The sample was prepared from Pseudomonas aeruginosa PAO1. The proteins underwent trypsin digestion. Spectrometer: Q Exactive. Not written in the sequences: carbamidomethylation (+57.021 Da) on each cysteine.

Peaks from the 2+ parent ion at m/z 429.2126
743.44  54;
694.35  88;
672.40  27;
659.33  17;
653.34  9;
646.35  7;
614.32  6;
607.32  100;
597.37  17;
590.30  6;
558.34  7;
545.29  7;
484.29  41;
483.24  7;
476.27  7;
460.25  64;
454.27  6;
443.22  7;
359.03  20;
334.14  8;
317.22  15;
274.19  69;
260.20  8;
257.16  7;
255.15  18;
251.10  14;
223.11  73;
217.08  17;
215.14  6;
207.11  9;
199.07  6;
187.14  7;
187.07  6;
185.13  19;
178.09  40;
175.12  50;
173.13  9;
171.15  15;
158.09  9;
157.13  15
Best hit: YSFGEVR [high, 99%]
Modifications: none
Chemical formula: C39H56N10O12
Mass error: +3.2 ppm
Explained intensity: 55%
Backbone bonds with an ion: 5 of 6
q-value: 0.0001
Protein: Sulfite reductase (cysI, Q9I2Q7)
Protein positions: 366-372
Organism: Pseudomonas aeruginosa
Neutral mass: 856.411 Da
Order taken from the database: G4-E5
Peak annotations:
743.44  54 [unassigned];
694.35  88 [y6];
672.40  27 [unassigned];
659.33  17 [unassigned];
653.34  9 [unassigned];
646.35  7 [unassigned];
614.32  6 [unassigned];
607.32  100 [y5];
597.37  17 [unassigned];
590.30  6 [y5-NH3];
558.34  7 [unassigned];
545.29  7 [unassigned];
484.29  41 [unassigned];
483.24  7 [unassigned];
476.27  7 [unassigned];
460.25  64 [y4];
454.27  6 [unassigned];
443.22  7 [y4-NH3];
359.03  20 [unassigned];
334.14  8 [internal FGE];
317.22  15 [unassigned];
274.19  69 [y2];
260.20  8 [unassigned];
257.16  7 [y2-NH3];
255.15  18 [unassigned];
251.10  14 [b2];
223.11  73 [a2];
217.08  17 [unassigned];
215.14  6 [unassigned];
207.11  9 [unassigned];
199.07  6 [unassigned];
187.14  7 [unassigned];
187.07  6 [internal GE];
185.13  19 [unassigned];
178.09  40 [unassigned];
175.12  50 [y1];
173.13  9 [unassigned];
171.15  15 [unassigned];
158.09  9 [y1-NH3];
157.13  15 [unassigned]